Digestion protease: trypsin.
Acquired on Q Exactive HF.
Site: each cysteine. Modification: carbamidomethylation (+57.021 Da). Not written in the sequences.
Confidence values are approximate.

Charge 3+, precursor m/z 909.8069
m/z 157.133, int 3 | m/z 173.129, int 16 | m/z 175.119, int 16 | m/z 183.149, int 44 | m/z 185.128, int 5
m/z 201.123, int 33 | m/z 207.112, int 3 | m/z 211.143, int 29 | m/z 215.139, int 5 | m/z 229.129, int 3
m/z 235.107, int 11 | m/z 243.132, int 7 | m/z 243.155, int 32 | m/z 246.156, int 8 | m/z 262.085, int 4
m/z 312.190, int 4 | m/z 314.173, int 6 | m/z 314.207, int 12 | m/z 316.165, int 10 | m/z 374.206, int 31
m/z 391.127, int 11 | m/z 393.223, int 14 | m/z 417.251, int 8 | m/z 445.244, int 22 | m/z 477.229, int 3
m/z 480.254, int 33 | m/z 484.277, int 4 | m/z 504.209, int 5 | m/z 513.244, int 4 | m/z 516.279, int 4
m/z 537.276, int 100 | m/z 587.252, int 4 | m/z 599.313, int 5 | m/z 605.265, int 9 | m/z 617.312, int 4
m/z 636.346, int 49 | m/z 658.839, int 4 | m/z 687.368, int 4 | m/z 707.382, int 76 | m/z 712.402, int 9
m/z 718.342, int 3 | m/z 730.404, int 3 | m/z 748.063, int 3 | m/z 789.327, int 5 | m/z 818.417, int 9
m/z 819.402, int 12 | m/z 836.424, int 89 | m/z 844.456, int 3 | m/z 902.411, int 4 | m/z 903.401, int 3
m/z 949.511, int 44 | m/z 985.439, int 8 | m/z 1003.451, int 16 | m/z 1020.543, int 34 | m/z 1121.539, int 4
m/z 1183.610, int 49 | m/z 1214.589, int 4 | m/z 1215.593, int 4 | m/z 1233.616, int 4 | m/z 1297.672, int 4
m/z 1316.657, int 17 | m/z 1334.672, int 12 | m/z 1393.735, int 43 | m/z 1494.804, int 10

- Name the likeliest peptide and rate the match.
  SLIW[+15.9949]TLNM[+15.9949]ELTPIYAIEAVGSFAR
Estimated confidence: highly likely

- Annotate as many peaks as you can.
  157.133: int(AI-CO) | 173.129: a2 | 175.119: y1 | 183.149: int(PI-CO) | 185.128: int(AI) | 201.123: b2 | 207.112: int(YA-CO) | 211.143: int(PI) | 215.139: int(TL) | 229.129: y2-NH3 | 235.107: int(YA) | 243.132: int(EL) | 246.156: y2 | 262.085: int(NM[+15.9949]) | 312.190: int(LTP) | 314.173: int(AIE) | 314.207: b3 | 316.165: int(IW[+15.9949]) | 374.206: int(PIY) | 391.127: int(NM[+15.9949]E) | 393.223: y3 | 445.244: int(PIYA) | 480.254: y4 | 504.209: int(LNM[+15.9949]E) | 516.279: b4 | 537.276: y5 | 599.313: b5-H2O | 636.346: y6 | 687.368: int(PIYAIE) | 707.382: y7 | 712.402: b6-H2O | 730.404: b6 | 818.417: y8-H2O | 819.402: y8-NH3 | 836.424: y8 | 844.456: b7 | 949.511: y9 | 1020.543: y10 | 1183.610: y11 | 1215.593: b10-H2O | 1233.616: b10 | 1316.657: b11-H2O | 1334.672: b11 | 1393.735: y13 | 1494.804: y14

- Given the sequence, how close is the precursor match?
  Using the theoretical m/z of 909.8069, one obtains an error of 0.0 ppm.

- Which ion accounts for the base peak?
  The peak at m/z 537.276 is assigned to y5, which represents the last 5 residues (GSFAR), charge 1+.